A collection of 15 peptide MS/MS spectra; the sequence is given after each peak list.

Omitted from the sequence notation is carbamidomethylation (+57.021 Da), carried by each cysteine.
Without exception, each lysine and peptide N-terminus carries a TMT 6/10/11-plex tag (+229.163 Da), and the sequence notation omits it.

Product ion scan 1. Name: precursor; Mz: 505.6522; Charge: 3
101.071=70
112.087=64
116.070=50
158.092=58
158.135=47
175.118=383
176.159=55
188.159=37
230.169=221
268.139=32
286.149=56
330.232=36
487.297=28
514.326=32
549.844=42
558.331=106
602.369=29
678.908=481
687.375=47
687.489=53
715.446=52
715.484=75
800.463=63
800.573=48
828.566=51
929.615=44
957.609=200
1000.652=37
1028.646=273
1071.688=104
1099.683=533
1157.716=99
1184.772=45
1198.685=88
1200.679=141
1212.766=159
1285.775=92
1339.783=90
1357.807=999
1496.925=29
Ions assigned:
mz,ion
175.118,y1 +R
487.297,y4 +ALQ
558.331,y5 +A
687.375,y6 +E
800.463,y7 +L
1157.716,y8 +K
715.484,b2 +QK
828.566,b3 +L
957.609,b4 +E
1028.646,b5 +A
1099.683,b6 +A
1212.766,b7 +L
158.092,y1-NH3
286.149,y2-NH3
330.232,a1
687.489,a2
800.573,a3
929.615,a4
1000.652,a5
1071.688,a6
1184.772,a7
101.071,Q immonium
112.087,R-NH3 immonium
230.169,cleaved tag
Sequence: QKLEAALQR
ID confidence: 99%
Competing matches: none close
Mods: only the fixed ones
Precursor error: +0.1 ppm
Share of listed intensity explained: 55%
Protein: Spectrin beta chain (NEMVEDRAFT_v1g165235, A7S1C0)
Organism: Nematostella vectensis

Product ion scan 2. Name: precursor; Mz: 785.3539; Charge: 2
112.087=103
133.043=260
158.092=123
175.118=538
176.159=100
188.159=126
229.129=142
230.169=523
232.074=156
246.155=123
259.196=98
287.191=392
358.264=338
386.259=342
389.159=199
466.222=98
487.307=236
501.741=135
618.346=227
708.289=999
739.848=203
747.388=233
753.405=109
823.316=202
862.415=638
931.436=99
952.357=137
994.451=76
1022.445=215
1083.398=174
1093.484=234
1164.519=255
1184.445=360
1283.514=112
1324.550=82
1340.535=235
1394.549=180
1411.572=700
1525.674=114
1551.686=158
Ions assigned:
mz,ion
175.118,y1 +R
246.155,y2 +A
708.289,y6
823.316,y7 +D
952.357,y8 +E
1083.398,y9 +M
1184.445,y10 +T
1283.514,y11 +V
287.191,b1 +G
386.259,b2 +V
487.307,b3 +T
618.346,b4 +M
747.388,b5 +E
862.415,b6 +D
1022.445,b7 +C
1093.484,b8 +A
1164.519,b9 +A
1324.550,b10 +C
158.092,y1-NH3
229.129,y2-NH3
389.159,y3-NH3
259.196,a1
358.264,a2
994.451,a7
232.074,internal CA
112.087,R-NH3 immonium
133.043,C(cam) immonium
230.169,cleaved tag
Sequence: GVTMEDCAACAR
ID confidence: 99%
Competing matches: none close
Mods: only the fixed ones
Precursor error: -1.0 ppm
Share of listed intensity explained: 77%
Protein: Formimidoyltransferase-cyclodeaminase (NEMVEDRAFT_v1g162049, A7RRV9)
Organism: Nematostella vectensis

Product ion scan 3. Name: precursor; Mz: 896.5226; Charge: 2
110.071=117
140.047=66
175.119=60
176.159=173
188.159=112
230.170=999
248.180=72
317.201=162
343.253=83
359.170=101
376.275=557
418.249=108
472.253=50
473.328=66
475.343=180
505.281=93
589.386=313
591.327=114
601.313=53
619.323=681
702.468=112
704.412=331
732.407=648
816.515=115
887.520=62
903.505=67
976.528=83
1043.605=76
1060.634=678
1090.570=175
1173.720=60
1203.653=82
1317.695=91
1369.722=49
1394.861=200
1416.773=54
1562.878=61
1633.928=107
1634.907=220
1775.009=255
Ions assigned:
mz,ion
376.275,y1 +K
475.343,y2 +V
589.386,y3 +N
702.468,y4 +I
816.515,y5 +N
1060.634,y7 +PF
1173.720,y8 +L
317.201,b1 +S
418.249,b2 +T
505.281,b3 +S
619.323,b4 +N
732.407,b5 +L
976.528,b7 +PF
1090.570,b8 +N
1203.653,b9 +I
1317.695,b10 +N
1416.773,b11 +V
1043.605,y7-NH3
601.313,b4-H2O
591.327,a4
704.412,a5
887.520,precursor-H2O++
359.170,internal PFN
472.253,internal NLPF
230.170,cleaved tag
Sequence: STSNLPFNINVK
ID confidence: 99%
Competing matches: none close
Mods: only the fixed ones
Precursor error: +0.6 ppm
Share of listed intensity explained: 78%

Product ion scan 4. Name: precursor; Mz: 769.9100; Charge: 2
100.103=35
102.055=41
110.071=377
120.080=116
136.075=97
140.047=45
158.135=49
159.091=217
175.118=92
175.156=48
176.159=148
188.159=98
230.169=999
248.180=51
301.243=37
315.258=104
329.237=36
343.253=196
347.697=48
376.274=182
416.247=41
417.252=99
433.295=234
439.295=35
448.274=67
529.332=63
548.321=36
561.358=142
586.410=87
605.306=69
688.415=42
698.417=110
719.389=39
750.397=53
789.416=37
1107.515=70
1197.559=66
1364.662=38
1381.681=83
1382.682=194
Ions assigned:
mz,ion
376.274,y1 +K
433.295,y2 +G
548.321,y3 +D
750.397,y5 +AM
343.253,b1 +L
529.332,b2 +W
789.416,b4 +ME
315.258,a1
102.055,E immonium
159.091,W immonium
230.169,cleaved tag
Sequence: LWMEAMDGK
ID confidence: 99%
Competing matches: none close
Mods: only the fixed ones
Precursor error: +1.0 ppm
Share of listed intensity explained: 47%
Protein: Rho GTPase-activating protein 26 (NEMVEDRAFT_v1g201260, A7RS04)
Organism: Nematostella vectensis

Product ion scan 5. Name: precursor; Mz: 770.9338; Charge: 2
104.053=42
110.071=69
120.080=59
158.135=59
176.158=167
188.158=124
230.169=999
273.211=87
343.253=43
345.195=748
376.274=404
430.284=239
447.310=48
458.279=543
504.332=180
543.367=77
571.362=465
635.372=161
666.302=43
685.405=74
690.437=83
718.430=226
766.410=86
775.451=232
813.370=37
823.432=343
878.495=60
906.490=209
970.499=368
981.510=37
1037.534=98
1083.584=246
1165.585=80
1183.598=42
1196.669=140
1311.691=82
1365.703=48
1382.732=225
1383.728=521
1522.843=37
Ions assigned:
mz,ion
376.274,y1 +K
504.332,y2 +Q
635.372,y3 +M
766.410,y4 +M
823.432,y5 +G
970.499,y6 +F
1083.584,y7 +L
1196.669,y8 +I
345.195,b1 +D
458.279,b2 +I
571.362,b3 +L
718.430,b4 +F
775.451,b5 +G
906.490,b6 +M
1037.534,b7 +M
1165.585,b8 +Q
430.284,a2
543.367,a3
690.437,a4
878.495,a6
104.053,M immonium
120.080,F immonium
230.169,cleaved tag
Sequence: DILFGMMQK
ID confidence: 99%
Competing matches: none close
Mods: only the fixed ones
Precursor error: -1.8 ppm
Share of listed intensity explained: 78%
Protein: CS domain-containing protein (NEMVEDRAFT_v1g245344, A7SHP9)
Organism: Nematostella vectensis

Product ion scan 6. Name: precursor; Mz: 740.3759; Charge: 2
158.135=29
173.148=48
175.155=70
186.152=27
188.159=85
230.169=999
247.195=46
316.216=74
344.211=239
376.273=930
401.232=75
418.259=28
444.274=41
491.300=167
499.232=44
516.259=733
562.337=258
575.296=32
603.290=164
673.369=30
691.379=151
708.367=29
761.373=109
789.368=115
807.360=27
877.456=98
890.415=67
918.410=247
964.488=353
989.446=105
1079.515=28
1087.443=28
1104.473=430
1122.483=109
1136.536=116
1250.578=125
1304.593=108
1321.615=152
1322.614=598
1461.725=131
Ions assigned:
mz,ion
376.273,y1 +K
491.300,y2 +D
562.337,y3 +A
691.379,y4 +E
877.456,y5 +W
964.488,y6 +S
1079.515,y7 +D
1136.536,y8 +G
344.211,b1 +N
401.232,b2 +G
516.259,b3 +D
603.290,b4 +S
789.368,b5 +W
918.410,b6 +E
989.446,b7 +A
1104.473,b8 +D
673.369,y4-H2O
499.232,b3-NH3
1087.443,b8-NH3
316.216,a1
575.296,a4
761.373,a5
890.415,a6
230.169,cleaved tag
Sequence: NGDSWEADK
ID confidence: 99%
Competing matches: none close
Mods: only the fixed ones
Precursor error: -2.3 ppm
Share of listed intensity explained: 77%

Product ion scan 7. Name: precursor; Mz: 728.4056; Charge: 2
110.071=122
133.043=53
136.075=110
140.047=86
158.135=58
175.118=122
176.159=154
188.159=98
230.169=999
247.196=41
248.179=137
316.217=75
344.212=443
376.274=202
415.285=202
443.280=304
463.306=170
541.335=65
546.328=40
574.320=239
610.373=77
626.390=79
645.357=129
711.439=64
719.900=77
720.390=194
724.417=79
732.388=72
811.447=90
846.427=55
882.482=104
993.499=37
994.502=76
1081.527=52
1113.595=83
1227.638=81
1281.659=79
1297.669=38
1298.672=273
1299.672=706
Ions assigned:
mz,ion
376.274,y1 +K
463.306,y2 +S
610.373,y3 +F
724.417,y4 +N
811.447,y5 +S
882.482,y6 +A
344.212,b1 +N
443.280,b2 +V
574.320,b3 +M
645.357,b4 +A
732.388,b5 +S
846.427,b6 +N
993.499,b7 +F
316.217,a1
415.285,a2
546.328,a3
230.169,cleaved tag
Sequence: NVMASNFSK
ID confidence: 99%
Competing matches: none close
Mods: only the fixed ones
Precursor error: +0.6 ppm
Share of listed intensity explained: 54%
Protein: Cytochrome P450 (NEMVEDRAFT_v1g194035, A7SVN6)
Organism: Nematostella vectensis

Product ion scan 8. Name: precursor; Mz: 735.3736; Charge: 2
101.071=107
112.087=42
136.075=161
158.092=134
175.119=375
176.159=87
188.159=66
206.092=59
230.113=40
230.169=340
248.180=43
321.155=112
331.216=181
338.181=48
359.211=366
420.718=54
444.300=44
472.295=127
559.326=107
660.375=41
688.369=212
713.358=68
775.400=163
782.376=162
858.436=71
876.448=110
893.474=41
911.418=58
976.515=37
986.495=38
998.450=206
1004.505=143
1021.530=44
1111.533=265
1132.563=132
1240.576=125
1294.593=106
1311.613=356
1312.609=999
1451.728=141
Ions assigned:
mz,ion
175.119,y1 +R
338.181,y2 +Y
782.376,y6
911.418,y7 +E
998.450,y8 +S
1111.533,y9 +L
359.211,b1 +E
472.295,b2 +L
559.326,b3 +S
688.369,b4 +E
775.400,b5 +S
876.448,b6 +T
1004.505,b7 +Q
1132.563,b8 +Q
158.092,y1-NH3
321.155,y2-NH3
858.436,b6-H2O
986.495,b7-H2O
331.216,a1
444.300,a2
660.375,a4
976.515,a7
230.113,internal TQ
101.071,Q immonium
112.087,R-NH3 immonium
136.075,Y immonium
230.169,cleaved tag
Sequence: ELSESTQQYR
ID confidence: 99%
Competing matches: none close
Mods: only the fixed ones
Precursor error: -2.3 ppm
Share of listed intensity explained: 64%
Protein: Protein phosphatase 1 regulatory subunit 21 (NEMVEDRAFT_v1g165225, A7S1B5)
Organism: Nematostella vectensis

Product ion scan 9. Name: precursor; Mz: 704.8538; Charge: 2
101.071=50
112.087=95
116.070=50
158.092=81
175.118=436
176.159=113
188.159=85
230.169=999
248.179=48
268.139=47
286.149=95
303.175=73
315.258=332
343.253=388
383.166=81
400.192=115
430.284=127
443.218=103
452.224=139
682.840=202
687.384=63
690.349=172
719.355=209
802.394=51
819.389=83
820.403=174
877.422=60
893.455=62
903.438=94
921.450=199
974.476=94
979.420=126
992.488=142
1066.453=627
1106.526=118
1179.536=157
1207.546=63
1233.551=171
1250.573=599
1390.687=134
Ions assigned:
mz,ion
175.118,y1 +R
303.175,y2 +Q
690.349,y6
819.389,y7 +E
979.420,y8 +C
1066.453,y9 +S
343.253,b1 +I
430.284,b2 +S
719.355,b4 +CE
820.403,b5 +T
921.450,b6 +T
992.488,b7 +A
1106.526,b8 +N
158.092,y1-NH3
286.149,y2-NH3
400.192,y3-NH3
802.394,b5-H2O
903.438,b6-H2O
974.476,b7-H2O
315.258,a1
893.455,a6
101.071,Q immonium
112.087,R-NH3 immonium
230.169,cleaved tag
Sequence: ISCETTANQR
ID confidence: 99%
Competing matches: none close
Mods: only the fixed ones
Precursor error: -3.5 ppm
Share of listed intensity explained: 70%

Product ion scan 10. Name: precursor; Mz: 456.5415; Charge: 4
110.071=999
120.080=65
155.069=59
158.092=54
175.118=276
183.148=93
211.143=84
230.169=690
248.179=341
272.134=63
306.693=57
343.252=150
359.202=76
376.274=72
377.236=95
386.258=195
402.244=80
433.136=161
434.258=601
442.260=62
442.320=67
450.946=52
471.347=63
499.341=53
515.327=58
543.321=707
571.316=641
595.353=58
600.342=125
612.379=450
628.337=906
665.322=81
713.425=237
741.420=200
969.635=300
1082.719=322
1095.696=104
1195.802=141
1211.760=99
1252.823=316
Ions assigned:
mz,ion
175.118,y1 +R
402.244,y3 +IN
515.327,y4 +I
612.379,y5 +P
306.693,y5++
969.635,y6 +K
1082.719,y7 +I
1195.802,y8 +L
1252.823,y9 +G
377.236,b1 +F
434.258,b2 +G
571.316,b3 +H
628.337,b4 +G
741.420,b5 +L
1211.760,b7 +IK
158.092,y1-NH3
272.134,y2-NH3
595.353,y5-NH3
543.321,a3
600.342,a4
713.425,a5
183.148,internal PI-CO
211.143,internal PI
471.347,internal IK
110.071,H immonium
120.080,F immonium
230.169,cleaved tag
Sequence: FGHGLIKPIINR
ID confidence: 99%
Competing matches: none close
Mods: only the fixed ones
Precursor error: +1.2 ppm
Share of listed intensity explained: 84%

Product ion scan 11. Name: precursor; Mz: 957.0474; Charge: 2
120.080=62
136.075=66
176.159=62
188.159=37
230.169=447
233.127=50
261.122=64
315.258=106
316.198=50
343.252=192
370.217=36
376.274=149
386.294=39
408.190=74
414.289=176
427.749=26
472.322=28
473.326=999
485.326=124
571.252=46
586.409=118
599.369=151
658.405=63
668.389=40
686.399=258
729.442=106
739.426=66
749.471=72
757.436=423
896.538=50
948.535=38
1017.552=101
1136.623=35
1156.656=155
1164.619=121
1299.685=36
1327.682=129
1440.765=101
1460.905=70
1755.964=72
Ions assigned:
mz,ion
376.274,y1 +K
473.326,y2 +P
586.409,y3 +L
749.471,y4 +Y
896.538,y5 +F
1156.656,y7 +PY
343.252,b1 +L
414.289,b2 +A
485.326,b3 +A
599.369,b4 +N
686.399,b5 +S
757.436,b6 +A
1017.552,b8 +PY
1164.619,b9 +F
1327.682,b10 +Y
1440.765,b11 +L
668.389,b5-H2O
739.426,b6-H2O
315.258,a1
386.294,a2
658.405,a5
729.442,a6
1136.623,a9
1299.685,a10
948.535,precursor-NH3++
233.127,internal PY-CO
261.122,internal PY
408.190,internal PYF
571.252,internal PYFY
120.080,F immonium
136.075,Y immonium
230.169,cleaved tag
Sequence: LAANSAPYFYLPK
ID confidence: 99%
Competing matches: none close
Mods: only the fixed ones
Precursor error: -3.2 ppm
Share of listed intensity explained: 92%
Protein: Malate synthase (NEMVEDRAFT_v1g160432, A7RM90)
Organism: Nematostella vectensis

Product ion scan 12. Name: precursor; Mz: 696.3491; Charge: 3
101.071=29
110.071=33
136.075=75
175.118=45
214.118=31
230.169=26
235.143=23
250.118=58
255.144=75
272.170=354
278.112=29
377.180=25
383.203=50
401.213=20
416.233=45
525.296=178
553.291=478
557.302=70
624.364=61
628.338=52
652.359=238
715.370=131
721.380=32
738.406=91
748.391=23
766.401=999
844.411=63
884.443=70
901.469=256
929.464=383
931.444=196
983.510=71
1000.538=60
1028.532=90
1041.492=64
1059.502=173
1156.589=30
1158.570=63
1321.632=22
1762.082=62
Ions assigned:
mz,ion
175.118,y1 +R
272.170,y2 +P
401.213,y3 +E
557.302,y5 +GV
628.338,y6 +A
715.370,y7 +S
844.411,y8 +E
931.444,y9 +S
1059.502,y10 +Q
1158.570,y11 +V
1321.632,y12 +Y
416.233,b2 +EG
553.291,b3 +H
652.359,b4 +V
766.401,b5 +N
929.464,b6 +Y
1028.532,b7 +V
1156.589,b8 +Q
255.144,y2-NH3
383.203,y3-H2O
1041.492,y10-H2O
748.391,b5-H2O
525.296,a3
624.364,a4
738.406,a5
901.469,a6
1000.538,a7
214.118,internal VN
250.118,internal NY-CO
278.112,internal NY
377.180,internal VNY
101.071,Q immonium
110.071,H immonium
136.075,Y immonium
230.169,cleaved tag
Sequence: EGHVNYVQSESAGVEPR
ID confidence: 99%
Competing matches: none close
Mods: only the fixed ones
Precursor error: -1.3 ppm
Share of listed intensity explained: 95%
Protein: Cadherin domain-containing protein (NEMVEDRAFT_v1g207897, A7S788)
Organism: Nematostella vectensis

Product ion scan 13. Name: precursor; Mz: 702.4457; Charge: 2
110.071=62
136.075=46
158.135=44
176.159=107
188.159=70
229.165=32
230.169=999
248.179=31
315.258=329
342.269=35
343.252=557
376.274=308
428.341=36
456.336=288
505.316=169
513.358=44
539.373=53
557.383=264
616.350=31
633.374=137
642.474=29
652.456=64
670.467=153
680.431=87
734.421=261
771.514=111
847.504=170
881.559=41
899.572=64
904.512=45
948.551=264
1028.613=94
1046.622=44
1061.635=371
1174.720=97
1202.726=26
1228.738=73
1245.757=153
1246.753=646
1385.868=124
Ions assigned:
mz,ion
376.274,y1 +K
505.316,y2 +E
633.374,y3 +Q
734.421,y4 +T
847.504,y5 +L
948.551,y6 +T
1061.635,y7 +L
343.252,b1 +I
456.336,b2 +L
557.383,b3 +T
670.467,b4 +L
771.514,b5 +T
899.572,b6 +Q
1028.613,b7 +E
616.350,y3-NH3
539.373,b3-H2O
652.456,b4-H2O
881.559,b6-H2O
315.258,a1
428.341,a2
642.474,a4
230.169,cleaved tag
Sequence: ILTLTQEK
ID confidence: 99%
Competing matches: none close
Mods: only the fixed ones
Precursor error: -2.3 ppm
Share of listed intensity explained: 73%
Protein: Pyruvate kinase (NEMVEDRAFT_v1g157664, A7RER9)
Organism: Nematostella vectensis

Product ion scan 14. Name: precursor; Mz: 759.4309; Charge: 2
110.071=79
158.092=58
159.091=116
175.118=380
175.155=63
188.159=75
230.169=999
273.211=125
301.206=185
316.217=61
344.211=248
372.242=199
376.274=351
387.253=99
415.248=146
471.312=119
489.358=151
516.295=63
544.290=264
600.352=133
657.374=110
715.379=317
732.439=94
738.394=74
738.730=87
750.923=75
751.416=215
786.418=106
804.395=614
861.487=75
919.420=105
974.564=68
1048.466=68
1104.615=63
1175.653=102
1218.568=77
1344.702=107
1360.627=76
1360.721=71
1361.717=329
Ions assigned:
mz,ion
376.274,y1 +K
489.358,y2 +L
732.439,y4 +NE
861.487,y5 +E
974.564,y6 +L
344.211,b1 +N
415.248,b2 +A
544.290,b3 +E
657.374,b4 +L
786.418,b5 +E
316.217,a1
387.253,a2
516.295,a3
750.923,precursor-NH3++
230.169,cleaved tag
Sequence: NAELENELK
ID confidence: 99%
Competing matches: none close
Mods: only the fixed ones
Precursor error: -2.0 ppm
Share of listed intensity explained: 43%
Protein: Voltage-gated hydrogen channel 1 (NEMVEDRAFT_v1g246569, A7SPG1)
Organism: Nematostella vectensis

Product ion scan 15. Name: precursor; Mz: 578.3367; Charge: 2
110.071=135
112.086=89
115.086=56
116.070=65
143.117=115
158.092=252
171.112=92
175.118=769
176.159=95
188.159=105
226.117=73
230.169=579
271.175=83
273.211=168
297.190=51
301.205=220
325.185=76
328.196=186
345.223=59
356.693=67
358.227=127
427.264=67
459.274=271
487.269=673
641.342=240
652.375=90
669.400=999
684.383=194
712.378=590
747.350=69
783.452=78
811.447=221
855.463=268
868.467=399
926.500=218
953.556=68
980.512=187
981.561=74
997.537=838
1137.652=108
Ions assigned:
mz,ion
175.118,y1 +R
345.223,y3 +GL
669.400,y7
855.463,y9 +GE
301.205,b1 +A
358.227,b2 +G
487.269,b3 +E
641.342,b5 +PG
712.378,b6 +A
811.447,b7 +V
868.467,b8 +G
158.092,y1-NH3
271.175,y2-NH3
328.196,y3-NH3
427.264,y4-NH3
652.375,y7-NH3
273.211,a1
459.274,a3
684.383,a6
783.452,a7
143.117,internal AV-CO
171.112,internal AV
226.117,internal PGA
325.185,internal PGAV
112.086,R-NH3 immonium
230.169,cleaved tag
Sequence: AGEPGAVGLR
ID confidence: 99%
Competing matches: none close
Mods: only the fixed ones
Precursor error: -1.9 ppm
Share of listed intensity explained: 77%
Protein: Uncharacterized protein (NEMVEDRAFT_v1g204742, A7S046)
Organism: Nematostella vectensis

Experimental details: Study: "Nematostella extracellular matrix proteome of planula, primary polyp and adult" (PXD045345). Sample source (organism): Nematostella vectensis. Peptides were produced with trypsin as the protease. MS/MS acquired on Q Exactive.